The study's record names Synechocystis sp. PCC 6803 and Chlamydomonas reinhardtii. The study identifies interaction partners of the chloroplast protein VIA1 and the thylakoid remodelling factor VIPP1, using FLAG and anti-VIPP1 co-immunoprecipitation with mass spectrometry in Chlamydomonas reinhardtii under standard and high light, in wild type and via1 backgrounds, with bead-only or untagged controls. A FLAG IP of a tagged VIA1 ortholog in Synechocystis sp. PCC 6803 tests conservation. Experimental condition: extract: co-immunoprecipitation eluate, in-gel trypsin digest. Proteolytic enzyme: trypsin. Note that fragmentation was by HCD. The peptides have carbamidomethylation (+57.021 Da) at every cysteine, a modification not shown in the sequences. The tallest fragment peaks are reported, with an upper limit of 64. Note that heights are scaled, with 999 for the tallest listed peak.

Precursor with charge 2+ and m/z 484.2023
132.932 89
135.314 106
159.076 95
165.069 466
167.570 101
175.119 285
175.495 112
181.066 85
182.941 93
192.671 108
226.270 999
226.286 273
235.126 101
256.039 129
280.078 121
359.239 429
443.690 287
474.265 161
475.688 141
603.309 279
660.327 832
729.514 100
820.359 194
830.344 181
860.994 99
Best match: M[+15.9949]CGEDAIR (high, 99%)
Modifications: oxidation on M1 | Monoisotopic mass: 966.3899 Da | Precursor mass error: +0.1 ppm | Cleavages seen: 6 of 7 | Protein: Geranylgeranyl diphosphate reductase, chloroplastic (CHLRE_01g050950v5, A8HNE8) | Residues: 392-399 | Organism: Chlamydomonas reinhardtii | Residues the ladder does not order: A6-I7
Explained peaks: y1 (175.119), y3 (359.239), y4 (474.265), y5 (603.309), y6 (660.327), y7 (820.359), a2 (280.078), parent-NH3^2+ (475.688)